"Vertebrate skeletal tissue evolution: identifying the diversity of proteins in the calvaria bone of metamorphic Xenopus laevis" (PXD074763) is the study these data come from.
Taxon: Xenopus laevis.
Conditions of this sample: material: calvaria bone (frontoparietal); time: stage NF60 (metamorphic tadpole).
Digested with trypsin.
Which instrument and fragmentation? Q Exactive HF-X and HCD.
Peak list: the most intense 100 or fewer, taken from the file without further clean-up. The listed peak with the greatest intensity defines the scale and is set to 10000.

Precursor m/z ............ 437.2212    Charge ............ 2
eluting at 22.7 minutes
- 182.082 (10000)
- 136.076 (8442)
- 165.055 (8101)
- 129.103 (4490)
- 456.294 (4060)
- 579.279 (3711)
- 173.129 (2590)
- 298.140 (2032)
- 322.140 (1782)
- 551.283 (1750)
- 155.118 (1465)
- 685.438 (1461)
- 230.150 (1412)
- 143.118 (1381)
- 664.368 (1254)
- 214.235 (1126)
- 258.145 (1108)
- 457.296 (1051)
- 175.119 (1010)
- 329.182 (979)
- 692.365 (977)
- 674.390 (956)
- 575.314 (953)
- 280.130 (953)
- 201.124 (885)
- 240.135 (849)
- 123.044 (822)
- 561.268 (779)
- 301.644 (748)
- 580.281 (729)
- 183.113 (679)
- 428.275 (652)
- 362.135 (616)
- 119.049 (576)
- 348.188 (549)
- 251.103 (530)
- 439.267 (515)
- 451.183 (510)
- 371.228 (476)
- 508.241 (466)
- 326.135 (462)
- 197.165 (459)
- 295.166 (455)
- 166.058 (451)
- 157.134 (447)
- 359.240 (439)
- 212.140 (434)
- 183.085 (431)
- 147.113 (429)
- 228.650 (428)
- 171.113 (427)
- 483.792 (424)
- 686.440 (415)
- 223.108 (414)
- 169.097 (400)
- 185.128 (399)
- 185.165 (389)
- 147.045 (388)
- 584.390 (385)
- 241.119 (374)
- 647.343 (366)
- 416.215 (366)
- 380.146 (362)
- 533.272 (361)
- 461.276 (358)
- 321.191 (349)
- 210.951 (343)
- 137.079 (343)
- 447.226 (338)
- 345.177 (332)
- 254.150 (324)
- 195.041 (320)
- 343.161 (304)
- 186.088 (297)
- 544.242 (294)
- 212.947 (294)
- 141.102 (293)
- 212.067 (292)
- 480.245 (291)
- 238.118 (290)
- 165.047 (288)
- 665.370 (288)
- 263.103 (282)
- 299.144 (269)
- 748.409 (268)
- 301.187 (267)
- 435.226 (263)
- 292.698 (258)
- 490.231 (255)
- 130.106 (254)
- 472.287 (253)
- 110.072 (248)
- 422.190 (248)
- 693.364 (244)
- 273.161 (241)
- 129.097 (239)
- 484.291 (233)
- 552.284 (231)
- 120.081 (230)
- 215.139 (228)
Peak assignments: 182.082 y1 +Y, 295.166 y2 +I, 258.145 b2 +KE, 345.177 b3 +S, 508.241 b4 +Y, 579.279 b5 +A, 692.365 b6 +I, 240.135 b2-H2O, 241.119 b2-NH3, 490.231 b4-H2O, 561.268 b5-H2O, 230.150 a2, 480.245 a4, 551.283 a5, 664.368 a6, 322.140 int(SYA), 362.135 int(ESY-H2O), 380.146 int(ESY), 435.226 int(SYAI), 451.183 int(ESYA), 136.076 Y immonium, 137.079 Y immonium iso1, 183.085 y1 iso1, 552.284 a5 iso1, 580.281 b5 iso1, 665.370 a6 iso1, 693.364 b6 iso1
Proposed peptide: KESYAIY (confidence 95%)
Formula: C41H60N8O13 | Precursor error: -0.2 ppm | Cleavages seen: 5 of 6 | Cleavage: one end was not made by the enzyme | Order not fixed by the main ion series: K1-E2